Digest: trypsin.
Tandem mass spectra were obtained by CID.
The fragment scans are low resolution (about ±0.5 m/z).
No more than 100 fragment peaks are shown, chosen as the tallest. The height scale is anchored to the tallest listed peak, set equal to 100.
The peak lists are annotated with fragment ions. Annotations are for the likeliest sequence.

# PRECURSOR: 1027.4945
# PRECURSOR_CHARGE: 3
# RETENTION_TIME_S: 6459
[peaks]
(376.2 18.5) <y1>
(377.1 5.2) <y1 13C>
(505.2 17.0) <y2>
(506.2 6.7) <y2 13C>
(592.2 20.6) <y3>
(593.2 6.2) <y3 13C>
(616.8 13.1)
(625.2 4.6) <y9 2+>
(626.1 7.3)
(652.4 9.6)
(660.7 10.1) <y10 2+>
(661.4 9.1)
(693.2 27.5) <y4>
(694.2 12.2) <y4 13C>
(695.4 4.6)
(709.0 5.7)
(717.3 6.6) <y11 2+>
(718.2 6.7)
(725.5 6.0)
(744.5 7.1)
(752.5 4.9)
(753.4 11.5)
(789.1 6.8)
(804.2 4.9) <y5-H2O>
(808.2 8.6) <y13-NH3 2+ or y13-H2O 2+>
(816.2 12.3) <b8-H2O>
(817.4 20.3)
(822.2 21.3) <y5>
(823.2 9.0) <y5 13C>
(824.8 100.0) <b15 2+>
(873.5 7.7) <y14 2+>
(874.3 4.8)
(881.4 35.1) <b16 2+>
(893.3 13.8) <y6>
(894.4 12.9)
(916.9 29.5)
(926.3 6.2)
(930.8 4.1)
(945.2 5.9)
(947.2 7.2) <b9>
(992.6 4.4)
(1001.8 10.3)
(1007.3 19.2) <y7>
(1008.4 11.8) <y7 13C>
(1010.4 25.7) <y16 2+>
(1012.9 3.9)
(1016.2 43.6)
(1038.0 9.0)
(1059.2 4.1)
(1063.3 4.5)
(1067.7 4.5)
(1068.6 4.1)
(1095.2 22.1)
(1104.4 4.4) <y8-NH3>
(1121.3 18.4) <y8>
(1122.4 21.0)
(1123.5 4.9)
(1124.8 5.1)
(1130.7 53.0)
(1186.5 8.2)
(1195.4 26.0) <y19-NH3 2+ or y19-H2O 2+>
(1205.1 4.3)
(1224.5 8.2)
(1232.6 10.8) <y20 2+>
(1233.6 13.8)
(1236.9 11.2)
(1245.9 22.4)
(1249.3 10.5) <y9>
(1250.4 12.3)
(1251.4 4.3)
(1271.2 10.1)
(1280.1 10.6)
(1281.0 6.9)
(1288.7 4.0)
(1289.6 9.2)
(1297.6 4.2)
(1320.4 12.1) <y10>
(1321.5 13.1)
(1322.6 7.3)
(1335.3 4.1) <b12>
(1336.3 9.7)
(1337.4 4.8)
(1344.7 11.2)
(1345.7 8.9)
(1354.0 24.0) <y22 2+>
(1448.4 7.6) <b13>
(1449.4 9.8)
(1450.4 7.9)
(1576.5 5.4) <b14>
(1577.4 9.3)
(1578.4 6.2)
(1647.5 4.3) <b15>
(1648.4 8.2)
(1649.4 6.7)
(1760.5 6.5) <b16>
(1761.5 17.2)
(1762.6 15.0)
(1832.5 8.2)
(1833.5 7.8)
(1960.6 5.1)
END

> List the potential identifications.
TEGSLEGC[Carbamidomethyl]LDC[Carbamidomethyl]LLQALAQNNAETSEK[TMT6plex] - almost certain, 99%